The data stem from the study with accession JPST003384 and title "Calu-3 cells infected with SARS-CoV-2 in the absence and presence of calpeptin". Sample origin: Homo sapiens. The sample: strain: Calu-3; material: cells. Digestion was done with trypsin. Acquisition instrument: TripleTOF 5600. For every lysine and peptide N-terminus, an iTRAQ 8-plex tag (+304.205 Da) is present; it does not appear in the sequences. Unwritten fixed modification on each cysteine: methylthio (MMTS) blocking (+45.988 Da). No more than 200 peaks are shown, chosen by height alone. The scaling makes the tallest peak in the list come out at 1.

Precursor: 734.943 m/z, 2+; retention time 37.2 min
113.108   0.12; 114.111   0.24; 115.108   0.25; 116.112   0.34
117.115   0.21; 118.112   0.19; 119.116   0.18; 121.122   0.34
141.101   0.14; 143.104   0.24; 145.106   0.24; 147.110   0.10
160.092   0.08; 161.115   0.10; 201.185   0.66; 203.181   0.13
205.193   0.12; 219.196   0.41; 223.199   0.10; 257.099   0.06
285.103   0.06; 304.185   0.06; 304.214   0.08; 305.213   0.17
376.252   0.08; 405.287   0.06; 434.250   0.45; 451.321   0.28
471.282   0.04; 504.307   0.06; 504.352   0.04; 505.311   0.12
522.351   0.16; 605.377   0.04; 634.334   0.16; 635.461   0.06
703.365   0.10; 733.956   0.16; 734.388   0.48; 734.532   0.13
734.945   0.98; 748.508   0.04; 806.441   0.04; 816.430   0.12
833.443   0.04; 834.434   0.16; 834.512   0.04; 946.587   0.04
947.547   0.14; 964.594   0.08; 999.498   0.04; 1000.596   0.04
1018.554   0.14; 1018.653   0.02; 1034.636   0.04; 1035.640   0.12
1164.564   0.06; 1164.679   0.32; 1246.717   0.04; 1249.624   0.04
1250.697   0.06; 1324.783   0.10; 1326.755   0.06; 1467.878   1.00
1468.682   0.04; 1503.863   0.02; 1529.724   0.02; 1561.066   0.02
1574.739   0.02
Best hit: EAESLIAK
Confidence in the match: confident, 98%
Modifications: only the fixed ones; Matched intensity: 46%; Backbone bonds with an ion: 7 of 7; From protein: T-complex protein 1 subunit beta (CCT2, P78371)
Matched peaks:
tag reporter 113.108
tag reporter 114.111
tag reporter 115.108
tag reporter 116.112
tag reporter 117.115
tag reporter 118.112
tag reporter 119.116
tag reporter 121.122
cleaved tag 305.213
b1 434.250
y1 451.321
y2 522.351
b3 634.334
b4-18 703.365
p^2 734.945
y4 748.508
b5-18 816.430
b5 834.434
y6-18 946.587
b6 947.547
y6 964.594
b7 1018.554
y7 1035.640